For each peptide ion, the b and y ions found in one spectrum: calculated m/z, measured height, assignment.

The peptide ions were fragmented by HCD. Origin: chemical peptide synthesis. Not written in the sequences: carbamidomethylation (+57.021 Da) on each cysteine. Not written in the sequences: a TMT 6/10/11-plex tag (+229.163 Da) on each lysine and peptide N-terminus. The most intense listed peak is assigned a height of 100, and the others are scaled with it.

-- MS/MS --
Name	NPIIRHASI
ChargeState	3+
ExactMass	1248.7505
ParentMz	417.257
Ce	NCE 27
Mass|RA|Ion
110.071|12|imm. H
132.102|29|y1
219.134|37|y2
344.213|87|b1
348.711|3|y6^2
412.271|29|b5^2
427.230|5|y4
441.266|8|b2
480.801|90|b6^2
516.319|95|b7^2
554.350|12|b3
559.835|100|b8^2
583.331|18|y5
696.415|59|y6

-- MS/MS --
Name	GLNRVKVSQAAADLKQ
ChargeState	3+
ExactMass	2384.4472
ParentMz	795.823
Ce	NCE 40
Mass|RA|Ion
147.076|8|y1
287.192|13|b1
335.714|4|b4^2
400.276|7|b2
504.334|31|y2
514.319|8|b3
563.877|17|b6^2
613.411|7|b7^2
617.418|65|y3
656.927|10|b8^2
670.420|9|b4
720.956|31|b9^2
732.445|17|y4
756.475|29|b10^2
769.488|9|b5
791.993|19|b11^2
803.482|15|y5
827.512|13|b12^2
874.520|10|y6
885.025|100|b13^2
941.567|8|b14^2
945.557|11|y7
1160.647|7|y9
1259.716|4|y10
1769.043|8|b13

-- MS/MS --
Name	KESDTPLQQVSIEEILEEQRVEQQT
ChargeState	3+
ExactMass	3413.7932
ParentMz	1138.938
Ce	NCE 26
Mass|RA|Ion
248.124|22|y2
376.183|22|y3
459.768|39|b4^2
505.225|9|y4
604.294|4|y5
615.361|9|b7^2
679.390|22|b8^2
743.419|39|b9^2
760.395|22|y6
792.953|100|b10^2
836.470|35|b11^2
888.453|22|y7
893.012|30|b12^2
918.530|9|b4
957.533|43|b13^2
1017.496|22|y8
1019.577|9|b5
1022.054|57|b14^2
1078.596|65|b15^2
1135.138|43|b16^2
1146.539|39|y9
1199.660|30|b17^2
1259.623|26|y10
1264.181|22|b18^2
1328.210|9|b19^2
1372.707|9|y11
1406.261|13|b20^2
1455.795|22|b21^2
1501.749|9|y12
1520.316|22|b22^2
1584.345|13|b23^2
1630.792|4|y13

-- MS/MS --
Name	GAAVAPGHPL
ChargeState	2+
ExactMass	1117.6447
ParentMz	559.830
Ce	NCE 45
Mass|RA|Ion
229.155|74|y2
287.192|4|b1
358.229|12|b2
366.214|2|y3
429.266|49|b3
445.756|3|b8^2
520.288|2|y5
528.334|85|b4
599.371|100|b5
696.424|6|b6
753.446|46|b7
761.430|3|y8
890.505|4|b8

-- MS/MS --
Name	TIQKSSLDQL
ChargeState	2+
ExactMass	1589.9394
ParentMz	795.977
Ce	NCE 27
Mass|RA|Ion
331.218|4|b1
444.302|4|b2
508.829|3|b5^2
552.345|5|b6^2
572.361|2|b3
608.887|11|b7^2
666.400|100|b8^2
730.430|39|b9^2
1019.593|1|y7
1147.652|2|y8

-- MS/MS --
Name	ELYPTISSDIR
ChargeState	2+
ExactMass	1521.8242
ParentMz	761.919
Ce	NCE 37
Mass|RA|Ion
175.119|33|y1
288.203|100|y2
359.213|65|b1
472.297|58|b2
490.262|2|y4
577.294|2|y5
635.360|42|b3
690.378|2|y6
732.413|3|b4
791.426|2|y7
833.461|12|b5
888.479|23|y8
946.545|5|b6
1033.577|4|b7
1051.542|12|y9
1120.609|2|b8
1164.626|10|y10
1235.636|18|b9
1348.720|7|b10

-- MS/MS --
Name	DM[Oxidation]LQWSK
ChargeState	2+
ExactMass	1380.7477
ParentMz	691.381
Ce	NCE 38
Mass|RA|Ion
345.197|100|b1
376.276|59|y1
463.308|83|y2
492.233|19|b2
605.317|13|b3
649.387|86|y3
733.375|19|b4
777.446|36|y4
890.530|24|y5
919.455|5|b5
1006.487|3|b6
1037.565|3|y6

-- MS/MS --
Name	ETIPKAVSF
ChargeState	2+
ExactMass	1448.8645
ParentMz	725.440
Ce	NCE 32
Mass|RA|Ion
166.086|2|y1
253.118|2|y2
359.213|29|b1
460.260|42|b2
514.331|26|b5^2
549.850|54|b6^2
573.345|62|b3
599.384|77|b7^2
642.900|42|b8^2
780.482|4|y5
877.534|100|y6
990.619|11|y7
1091.666|17|y8
1197.761|1|b7

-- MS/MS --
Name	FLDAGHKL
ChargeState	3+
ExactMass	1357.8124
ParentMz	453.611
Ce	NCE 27
Mass|RA|Ion
132.102|2|y1
245.184|1|y2^2
313.713|58|y3^2
342.224|22|y4^2
377.239|8|b1
377.742|100|y5^2
435.256|3|y6^2
435.737|52|b6^2
489.360|81|y2
491.798|3|y7^2
605.350|86|b3
614.366|2|b7^2
626.419|6|y3
676.387|12|b4
683.440|4|y4
733.408|65|b5